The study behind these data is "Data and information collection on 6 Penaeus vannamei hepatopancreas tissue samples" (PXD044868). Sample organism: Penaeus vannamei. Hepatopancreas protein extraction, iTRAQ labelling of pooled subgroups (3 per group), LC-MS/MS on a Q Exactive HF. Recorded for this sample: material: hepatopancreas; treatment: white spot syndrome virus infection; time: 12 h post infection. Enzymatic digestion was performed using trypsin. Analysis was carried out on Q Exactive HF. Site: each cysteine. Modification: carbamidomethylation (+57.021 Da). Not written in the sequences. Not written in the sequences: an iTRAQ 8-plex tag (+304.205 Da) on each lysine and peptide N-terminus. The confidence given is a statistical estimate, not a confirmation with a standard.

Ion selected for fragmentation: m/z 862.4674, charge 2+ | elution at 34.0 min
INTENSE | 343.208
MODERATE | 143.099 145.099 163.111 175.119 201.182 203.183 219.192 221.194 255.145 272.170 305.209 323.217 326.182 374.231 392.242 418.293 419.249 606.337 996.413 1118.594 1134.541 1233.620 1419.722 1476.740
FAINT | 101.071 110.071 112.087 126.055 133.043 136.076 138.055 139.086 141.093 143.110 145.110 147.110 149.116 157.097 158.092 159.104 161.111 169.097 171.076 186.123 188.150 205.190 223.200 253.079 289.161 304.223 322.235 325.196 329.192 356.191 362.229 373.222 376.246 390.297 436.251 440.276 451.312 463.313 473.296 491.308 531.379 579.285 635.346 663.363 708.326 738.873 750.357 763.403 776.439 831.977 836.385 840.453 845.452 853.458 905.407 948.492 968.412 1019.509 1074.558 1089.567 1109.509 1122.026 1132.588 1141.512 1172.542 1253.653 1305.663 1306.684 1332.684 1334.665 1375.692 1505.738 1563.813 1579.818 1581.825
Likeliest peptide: SVDGLGQQYVTPR
Estimated probability: 0.99
Mods: only the fixed ones
Formula: C68[13C]7H122N21[15N]O24
Calculated monoisotopic mass: 1722.9208 Da
Species: Penaeus vannamei
Measured neutral mass: 1722.920 Da
Order not fixed by the main ion series: G6-Q7, Y9-V10
Peaks accounted for:
m/z 175.119: y1
m/z 272.170: y2
m/z 373.222: y3
m/z 635.346: y5
m/z 763.403: y6
m/z 948.492: y8
m/z 1118.594: y10
m/z 1233.620: y11
m/z 1332.684: y12
m/z 392.242: b1
m/z 491.308: b2
m/z 606.337: b3
m/z 663.363: b4
m/z 776.439: b5
m/z 1089.567: b8
m/z 158.092: y1-NH3
m/z 255.145: y2-NH3
m/z 356.191: y3-NH3
m/z 473.296: b2-H2O
m/z 1334.665: b10-NH3
m/z 463.313: a2
m/z 853.458: precursor-H2O++
m/z 101.071: immonium Q
m/z 112.087: immonium R-NH3
m/z 136.076: immonium Y
m/z 305.209: cleaved tag